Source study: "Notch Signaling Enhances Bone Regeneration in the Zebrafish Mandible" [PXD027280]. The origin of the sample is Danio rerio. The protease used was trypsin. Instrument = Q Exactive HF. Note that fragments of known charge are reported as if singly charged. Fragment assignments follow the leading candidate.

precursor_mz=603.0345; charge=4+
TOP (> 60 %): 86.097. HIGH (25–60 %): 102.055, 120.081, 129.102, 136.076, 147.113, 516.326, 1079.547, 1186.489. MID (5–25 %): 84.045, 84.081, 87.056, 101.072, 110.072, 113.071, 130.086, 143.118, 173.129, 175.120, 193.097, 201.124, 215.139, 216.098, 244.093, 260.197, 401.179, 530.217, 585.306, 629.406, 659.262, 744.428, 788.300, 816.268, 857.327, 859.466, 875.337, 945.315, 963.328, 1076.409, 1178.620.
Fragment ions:
147.113 y1 +K
516.326 y5
629.406 y6 +I
744.428 y7 +D
859.466 y8 +D
1079.547 y10 +GY
1178.620 y11 +V
401.179 b3 +RED
530.217 b4 +E
659.262 b5 +E
788.300 b6 +E
875.337 b7 +S
129.102 y1-18
130.086 y1-17
857.327 b7-18
173.129 int SL-28
201.124 int SL
216.098 int NE-28
244.093 int NE
84.045 imm(E-18)
84.081 imm(K-17)
86.097 imm(L/I)
87.056 imm(N)
102.055 imm(E)
136.076 imm(Y)
Matches:
* REDEEESLNEVGYDDIGGVRK, very high
Formula: C99H157N29O41 | Monoisotopic mass: 2408.1092 Da | Precursor mass error: -0.1 ppm | Bonds covered: 12 of 20